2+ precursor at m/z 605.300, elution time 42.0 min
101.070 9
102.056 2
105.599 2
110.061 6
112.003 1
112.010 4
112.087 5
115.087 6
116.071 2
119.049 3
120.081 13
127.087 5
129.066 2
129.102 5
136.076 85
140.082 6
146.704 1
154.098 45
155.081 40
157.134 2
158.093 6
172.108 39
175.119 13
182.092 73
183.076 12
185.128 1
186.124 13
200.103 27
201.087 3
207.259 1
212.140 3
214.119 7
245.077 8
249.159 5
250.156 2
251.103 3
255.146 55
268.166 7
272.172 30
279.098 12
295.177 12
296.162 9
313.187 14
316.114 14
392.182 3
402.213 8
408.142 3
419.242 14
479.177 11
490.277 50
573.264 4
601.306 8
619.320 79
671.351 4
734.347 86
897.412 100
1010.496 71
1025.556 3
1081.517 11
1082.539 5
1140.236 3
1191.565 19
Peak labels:
175.119 y1
272.172 y2
419.242 y3
490.277 y4
619.320 y5
734.347 y6
897.412 y7
1010.496 y8
200.103 b2
313.187 b3
158.093 y1-NH3
255.146 y2-NH3
402.213 y3-NH3
601.306 y5-H2O
182.092 b2-H2O
183.076 b2-NH3
295.177 b3-H2O
296.162 b3-NH3
573.264 b5-H2O
101.070 a1
172.108 a2
157.134 int. AI-CO
185.128 int. AI
201.087 int. EA
245.077 int. DE
251.103 int. YD-CO
279.098 int. YD
316.114 int. DEA
392.182 int. IYD
408.142 int. YDE
479.177 int. YDEA
102.056 imm E
112.087 imm R-NH3
120.081 imm F
136.076 imm Y
Best hit: QAIYDEAFPR - very high, 99%
Theoretical neutral mass: 1208.5826 Da; Matched intensity: 81%; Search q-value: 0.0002; From protein: Polyribonucleotide nucleotidyltransferase (pnp, S6A3D1); Position in protein: 242-251; Neutral mass: 1208.585 Da

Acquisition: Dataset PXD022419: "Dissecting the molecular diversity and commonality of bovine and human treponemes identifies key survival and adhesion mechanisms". The sample: organism: Treponema pedis; material: cell pellet. Digestion enzyme: trypsin. The peptides were measured on Q Exactive.